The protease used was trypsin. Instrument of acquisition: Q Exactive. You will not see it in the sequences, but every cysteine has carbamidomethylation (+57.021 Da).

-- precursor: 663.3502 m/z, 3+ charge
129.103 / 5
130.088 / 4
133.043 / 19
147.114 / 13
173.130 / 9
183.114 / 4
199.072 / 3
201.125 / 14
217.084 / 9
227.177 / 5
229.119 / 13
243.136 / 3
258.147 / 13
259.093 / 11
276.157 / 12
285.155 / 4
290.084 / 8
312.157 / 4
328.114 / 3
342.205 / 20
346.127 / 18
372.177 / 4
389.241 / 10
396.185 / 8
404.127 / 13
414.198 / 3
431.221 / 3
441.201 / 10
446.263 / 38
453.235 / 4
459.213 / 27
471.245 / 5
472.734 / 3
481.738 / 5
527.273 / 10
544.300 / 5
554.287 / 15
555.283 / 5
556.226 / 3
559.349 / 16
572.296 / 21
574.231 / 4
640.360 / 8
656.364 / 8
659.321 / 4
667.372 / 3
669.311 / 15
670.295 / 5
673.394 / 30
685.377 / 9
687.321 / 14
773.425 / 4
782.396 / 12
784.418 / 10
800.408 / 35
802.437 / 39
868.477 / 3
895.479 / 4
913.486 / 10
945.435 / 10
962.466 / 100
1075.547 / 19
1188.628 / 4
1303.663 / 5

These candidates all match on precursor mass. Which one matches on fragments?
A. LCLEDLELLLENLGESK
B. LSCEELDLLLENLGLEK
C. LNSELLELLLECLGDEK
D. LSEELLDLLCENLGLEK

Option D.

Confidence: 0.99
Peak assignments:
962.47 → y8
802.44 → y7
446.26 → y4
800.41 → b7
673.39 → y6
459.21 → b4
572.30 → b5
342.21 → internal LLD
133.04 → imm C(cam)
1075.55 → y9
346.13 → internal SEE
559.35 → y5
554.29 → b5-H2O
201.13 → b2
404.13 → internal CEN
147.11 → y1
229.12 → internal LD
258.15 → y2-H2O
782.40 → b7-H2O
276.16 → y2
259.09 → internal EE
389.24 → y3
784.42 → y7-H2O
945.44 → y8-NH3
913.49 → b8
441.20 → b4-H2O
217.08 → internal SE
173.13 → a2
685.38 → b6
290.08 → internal CE
656.36 → y6-NH3
471.25 → internal ELLD
544.30 → a5
227.18 → internal LL
129.10 → y1-H2O
481.74 → y8++
1303.66 → y11
1188.63 → y10
895.48 → b8-H2O
285.16 → internal NLG
312.16 → b3-H2O
130.09 → y1-NH3
183.11 → b2-H2O
372.18 → internal EEL
667.37 → b6-H2O
414.20 → internal ENLG
243.14 → internal EL
472.73 → y8-H2O++
199.07 → internal SE-H2O
328.11 → internal SEE-H2O